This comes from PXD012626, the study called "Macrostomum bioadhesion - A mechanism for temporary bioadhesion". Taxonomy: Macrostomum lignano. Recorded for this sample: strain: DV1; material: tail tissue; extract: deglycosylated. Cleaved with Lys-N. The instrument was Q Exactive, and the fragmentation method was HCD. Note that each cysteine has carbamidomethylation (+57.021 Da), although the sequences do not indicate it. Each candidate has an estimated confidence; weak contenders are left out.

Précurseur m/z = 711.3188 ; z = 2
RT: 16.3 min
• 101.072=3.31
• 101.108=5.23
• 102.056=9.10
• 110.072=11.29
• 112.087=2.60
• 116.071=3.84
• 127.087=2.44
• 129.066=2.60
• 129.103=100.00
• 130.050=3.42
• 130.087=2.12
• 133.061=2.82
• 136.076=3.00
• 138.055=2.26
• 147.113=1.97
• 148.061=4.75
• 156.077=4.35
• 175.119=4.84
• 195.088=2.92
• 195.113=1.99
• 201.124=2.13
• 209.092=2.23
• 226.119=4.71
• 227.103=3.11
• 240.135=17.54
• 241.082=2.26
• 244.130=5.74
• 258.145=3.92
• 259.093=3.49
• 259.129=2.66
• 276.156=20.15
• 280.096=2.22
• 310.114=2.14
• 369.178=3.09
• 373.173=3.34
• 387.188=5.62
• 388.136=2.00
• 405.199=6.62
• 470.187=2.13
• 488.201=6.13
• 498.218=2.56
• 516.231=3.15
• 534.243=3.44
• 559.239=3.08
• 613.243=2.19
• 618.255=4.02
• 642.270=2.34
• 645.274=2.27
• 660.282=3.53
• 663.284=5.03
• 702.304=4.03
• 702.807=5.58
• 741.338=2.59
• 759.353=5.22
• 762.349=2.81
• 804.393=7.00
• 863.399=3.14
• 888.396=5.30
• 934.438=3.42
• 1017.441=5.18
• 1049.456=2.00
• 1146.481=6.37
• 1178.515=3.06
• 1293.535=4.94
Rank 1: KDEDATVEEEKE
Chance of being right: 99%
Chemical formula: C57H92N14O28
Measured neutral mass: 1420.623 Da
Ions assigned:
• 101.072=3.31 (none)
• 101.108=5.23 (a1)
• 102.056=9.10 (E immonium)
• 110.072=11.29 (none)
• 112.087=2.60 (none)
• 116.071=3.84 (none)
• 127.087=2.44 (none)
• 129.066=2.60 (none)
• 129.103=100.00 (none)
• 130.050=3.42 (y1-H2O)
• 130.087=2.12 (none)
• 133.061=2.82 (none)
• 136.076=3.00 (none)
• 138.055=2.26 (none)
• 147.113=1.97 (none)
• 148.061=4.75 (y1)
• 156.077=4.35 (none)
• 175.119=4.84 (none)
• 195.088=2.92 (none)
• 195.113=1.99 (none)
• 201.124=2.13 (int. TV)
• 209.092=2.23 (none)
• 226.119=4.71 (b2-H2O)
• 227.103=3.11 (b2-NH3)
• 240.135=17.54 (none)
• 241.082=2.26 (int. EE-H2O)
• 244.130=5.74 (b2)
• 258.145=3.92 (y2-H2O)
• 259.093=3.49 (int. EE)
• 259.129=2.66 (y2-NH3)
• 276.156=20.15 (y2)
• 280.096=2.22 (none)
• 310.114=2.14 (none)
• 369.178=3.09 (none)
• 373.173=3.34 (b3)
• 387.188=5.62 (y3-H2O)
• 388.136=2.00 (int. EEE)
• 405.199=6.62 (y3)
• 470.187=2.13 (b4-H2O)
• 488.201=6.13 (b4)
• 498.218=2.56 (none)
• 516.231=3.15 (y4-H2O)
• 534.243=3.44 (y4)
• 559.239=3.08 (b5)
• 613.243=2.19 (none)
• 618.255=4.02 (none)
• 642.270=2.34 (b6-H2O)
• 645.274=2.27 (y5-H2O)
• 660.282=3.53 (b6)
• 663.284=5.03 (y5)
• 702.304=4.03 (none)
• 702.807=5.58 (precursor-NH3^2+)
• 741.338=2.59 (b7-H2O)
• 759.353=5.22 (b7)
• 762.349=2.81 (y6)
• 804.393=7.00 (none)
• 863.399=3.14 (y7)
• 888.396=5.30 (b8)
• 934.438=3.42 (y8)
• 1017.441=5.18 (b9)
• 1049.456=2.00 (y9)
• 1146.481=6.37 (b10)
• 1178.515=3.06 (y10)
• 1293.535=4.94 (y11)